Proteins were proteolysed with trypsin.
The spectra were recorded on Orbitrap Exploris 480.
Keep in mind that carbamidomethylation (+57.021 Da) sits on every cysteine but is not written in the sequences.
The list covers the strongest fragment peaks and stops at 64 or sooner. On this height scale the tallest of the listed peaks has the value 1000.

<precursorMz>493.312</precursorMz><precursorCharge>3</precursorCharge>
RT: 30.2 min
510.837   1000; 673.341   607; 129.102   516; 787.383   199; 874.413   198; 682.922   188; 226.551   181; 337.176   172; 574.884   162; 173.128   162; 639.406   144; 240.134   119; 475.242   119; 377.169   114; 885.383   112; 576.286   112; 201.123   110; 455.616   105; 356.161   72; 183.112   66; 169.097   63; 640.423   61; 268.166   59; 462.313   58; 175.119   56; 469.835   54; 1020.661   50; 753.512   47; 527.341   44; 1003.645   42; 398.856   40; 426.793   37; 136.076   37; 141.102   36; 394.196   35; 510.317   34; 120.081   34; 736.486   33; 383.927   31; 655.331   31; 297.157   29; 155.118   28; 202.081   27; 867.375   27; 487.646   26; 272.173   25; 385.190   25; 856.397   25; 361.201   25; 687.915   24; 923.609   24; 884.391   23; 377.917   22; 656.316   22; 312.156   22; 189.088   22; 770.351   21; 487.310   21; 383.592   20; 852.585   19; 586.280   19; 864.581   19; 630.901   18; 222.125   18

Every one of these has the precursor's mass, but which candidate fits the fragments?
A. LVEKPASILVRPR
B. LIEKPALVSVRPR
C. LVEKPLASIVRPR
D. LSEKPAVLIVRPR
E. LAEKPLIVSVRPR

LSEKPAVLIVRPR, option D. Matching b and y ions: 6 for A, 4 for B, 5 for C, 15 for D and 4 for E.

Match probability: 99%
Peak annotations: 510.84 [y9++]; 682.92 [y12++]; 574.88 [y10++]; 173.13 [a2+]; 639.41 [y11++]; 201.12 [b2+]; 455.62 [y12+++]; 183.11 [b2-H2O+]; 169.10 [int PA]; 640.42 [y5+]; 268.17 [int PAV]; 462.31 [y8++]; 175.12 [y1+]; 1020.66 [y9+]; 753.51 [y6+]; 527.34 [y4+]; 1003.65 [y9-NH3+]; 426.79 [y7++]; 141.10 [int PA-CO]; 510.32 [y4-NH3+]; 736.49 [y6-NH3+]; 487.65 [p-H2O+++ 13C]; 272.17 [y2+]; 923.61 [y8+]; 312.16 [b3-H2O+]; 487.31 [p-H2O+++]; 383.59 [y10+++]; 852.59 [y7+]; 630.90 [y11-NH3++]
Likely co-fragmented peptide: LSNPTGGWR (2+, m/z 494.25): 361.20 [y2+]; 475.24 [y4+]; 576.29 [y5+]; 673.34 [y6+]; 787.38 [y7+]; 874.41 [y8+]